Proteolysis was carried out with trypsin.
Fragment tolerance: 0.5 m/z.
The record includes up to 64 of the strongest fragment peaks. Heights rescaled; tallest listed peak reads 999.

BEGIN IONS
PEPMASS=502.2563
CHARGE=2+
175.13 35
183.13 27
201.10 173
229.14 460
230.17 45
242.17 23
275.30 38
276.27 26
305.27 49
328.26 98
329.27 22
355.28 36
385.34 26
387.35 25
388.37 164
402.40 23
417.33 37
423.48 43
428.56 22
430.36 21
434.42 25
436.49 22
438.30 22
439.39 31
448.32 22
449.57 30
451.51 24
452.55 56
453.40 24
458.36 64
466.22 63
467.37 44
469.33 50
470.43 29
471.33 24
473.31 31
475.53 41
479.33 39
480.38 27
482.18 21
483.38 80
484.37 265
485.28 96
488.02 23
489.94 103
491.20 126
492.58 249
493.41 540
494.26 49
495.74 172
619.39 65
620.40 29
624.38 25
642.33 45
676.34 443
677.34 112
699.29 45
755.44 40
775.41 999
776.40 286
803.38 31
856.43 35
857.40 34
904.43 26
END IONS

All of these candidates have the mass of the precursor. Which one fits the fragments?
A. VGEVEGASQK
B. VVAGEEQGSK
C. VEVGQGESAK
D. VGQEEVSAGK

C, that is, VEVGQGESAK.

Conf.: very strong
Fragment matches:
305.27 → y3
434.42 → y4
491.20 → y5
619.39 → y6
676.34 → y7
775.41 → y8
388.37 → y8 2+
904.43 → y9
229.14 → b2
328.26 → b3
385.34 → b4
699.29 → b7
473.31 → y5-H2O
201.10 → a2 or y2-NH3
493.41 → prec-H2O 2+
620.40 → y6 iso1
677.34 → y7 iso1
776.40 → y8 iso1